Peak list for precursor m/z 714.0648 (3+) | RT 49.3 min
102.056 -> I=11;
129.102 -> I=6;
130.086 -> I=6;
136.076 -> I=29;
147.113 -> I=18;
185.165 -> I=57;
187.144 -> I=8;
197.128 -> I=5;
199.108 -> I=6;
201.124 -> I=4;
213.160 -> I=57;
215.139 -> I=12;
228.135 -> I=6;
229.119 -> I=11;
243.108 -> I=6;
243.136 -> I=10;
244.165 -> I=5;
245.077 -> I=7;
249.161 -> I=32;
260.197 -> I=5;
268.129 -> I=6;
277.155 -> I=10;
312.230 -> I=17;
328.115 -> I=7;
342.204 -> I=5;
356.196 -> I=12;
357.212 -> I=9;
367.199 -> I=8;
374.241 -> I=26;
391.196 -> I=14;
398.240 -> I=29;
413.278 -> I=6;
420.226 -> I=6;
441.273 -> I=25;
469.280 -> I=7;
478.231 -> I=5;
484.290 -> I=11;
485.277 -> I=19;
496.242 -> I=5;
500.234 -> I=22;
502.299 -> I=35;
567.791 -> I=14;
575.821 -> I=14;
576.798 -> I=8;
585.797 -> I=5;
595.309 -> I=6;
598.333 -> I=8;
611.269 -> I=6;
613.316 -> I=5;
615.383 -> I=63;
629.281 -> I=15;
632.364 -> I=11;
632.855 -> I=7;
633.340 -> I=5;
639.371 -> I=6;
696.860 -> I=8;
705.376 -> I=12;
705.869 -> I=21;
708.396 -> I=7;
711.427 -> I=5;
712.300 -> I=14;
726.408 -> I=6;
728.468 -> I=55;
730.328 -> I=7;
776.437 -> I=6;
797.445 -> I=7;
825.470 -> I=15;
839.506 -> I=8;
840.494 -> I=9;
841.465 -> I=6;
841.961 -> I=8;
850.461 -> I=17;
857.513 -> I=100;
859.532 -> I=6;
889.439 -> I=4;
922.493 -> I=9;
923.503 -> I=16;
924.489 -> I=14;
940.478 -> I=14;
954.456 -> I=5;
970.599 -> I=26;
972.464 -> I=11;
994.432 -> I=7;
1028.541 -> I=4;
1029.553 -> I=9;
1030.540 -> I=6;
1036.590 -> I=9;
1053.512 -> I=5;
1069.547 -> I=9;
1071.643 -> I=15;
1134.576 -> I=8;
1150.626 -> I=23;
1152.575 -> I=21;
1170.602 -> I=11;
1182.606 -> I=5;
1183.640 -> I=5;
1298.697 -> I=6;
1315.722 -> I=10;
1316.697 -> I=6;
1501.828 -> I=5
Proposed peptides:
1) VIVEPTSVDETIEILQNIK (prob. 0.99)
Modified residues: none
Chemical formula: C95H162N22O33
Share of listed intensity explained: 64%
Protein match: ATPase AAA-2 domain protein (Celly_2413, F0RHG4)
Protein positions: 369-387
Taxon: Cellulophaga lytica
Measured neutral mass: 2139.173 Da
Order not shown by the fragments: V1-I2, P5-T6, D9-E10
Fragment matches:
- y1, 147.113
- y2, 260.197
- y3, 374.241
- y4, 502.299
- y5, 615.383
- y6, 728.468
- y7, 857.513
- y8, 970.599
- y9, 1071.643
- y11, 1315.722
- y13, 1501.828
- y15^2, 850.461
- b2, 213.160
- b3, 312.230
- b4, 441.273
- b6, 639.371
- b7, 726.408
- b8, 825.470
- b10, 1069.547
- b11, 1170.602
- y1-H2O, 129.102
- y1-NH3, 130.086
- y3-NH3, 357.212
- y4-H2O, 484.290
- y4-NH3, 485.277
- y4-NH3^2, 243.136
- y7-H2O, 839.506
- y7-NH3, 840.494
- y11-NH3, 1298.697
- y15-H2O^2, 841.465
- y15-NH3^2, 841.961
- b9-H2O, 922.493
- b11-H2O, 1152.575
- a2, 185.165
- a4, 413.278
- precursor-NH3^3, 708.396
- int TI-CO, 187.144
- int TI-H2O, 197.128
- int PT, 199.108
- int VE-CO, 201.124
- int TI, 215.139
- int NI, 228.135
- int VE, 229.119
- int QN, 243.108
- int DE, 245.077
- int IVE, 342.204
- int LQN, 356.196
- int ILQN, 469.280
- int PTSVD, 500.234
- int PTSVDE, 629.281
- Imm-E, 102.056

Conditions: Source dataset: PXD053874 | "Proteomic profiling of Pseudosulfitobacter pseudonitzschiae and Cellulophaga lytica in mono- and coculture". Species in the dataset: Cellulophaga lytica and Pseudosulfitobacter pseudonitzschiae. The protein sample was treated with trypsin for digestion. Spectra from Orbitrap Exploris 480, fragmentation method HCD.